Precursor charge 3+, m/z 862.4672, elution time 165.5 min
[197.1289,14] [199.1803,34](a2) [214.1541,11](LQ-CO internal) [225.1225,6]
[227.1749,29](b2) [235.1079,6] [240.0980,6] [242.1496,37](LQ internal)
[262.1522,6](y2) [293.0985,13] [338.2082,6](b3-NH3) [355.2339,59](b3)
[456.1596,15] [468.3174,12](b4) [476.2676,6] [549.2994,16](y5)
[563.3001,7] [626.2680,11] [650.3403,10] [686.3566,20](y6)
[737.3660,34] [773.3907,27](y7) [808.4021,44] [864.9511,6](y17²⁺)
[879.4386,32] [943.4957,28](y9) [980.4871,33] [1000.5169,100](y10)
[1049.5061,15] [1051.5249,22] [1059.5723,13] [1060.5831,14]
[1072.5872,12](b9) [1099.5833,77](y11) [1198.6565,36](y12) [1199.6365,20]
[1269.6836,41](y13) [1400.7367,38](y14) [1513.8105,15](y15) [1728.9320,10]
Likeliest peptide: LLQLQNFNTLMAVVGGLSHSSISR
Confidence: 99%
Calculated monoisotopic mass: 2584.3795 Da; Intensity explained: 65%; Taxon: Mus musculus; Precursor neutral mass: 2584.380 Da

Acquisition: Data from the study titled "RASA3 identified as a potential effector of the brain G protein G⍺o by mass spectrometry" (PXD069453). Taxonomy: Mus musculus. Conditions of this sample: material: whole brain lysate immunoprecipitate; treatment: anti-Gαo IP, GTPγS; dose: 100 µM nucleotide; extract: gel plug in-gel tryptic digest. Proteins were cut into peptides with trypsin. The instrument in this experiment was Q Exactive Plus; ions were fragmented by HCD.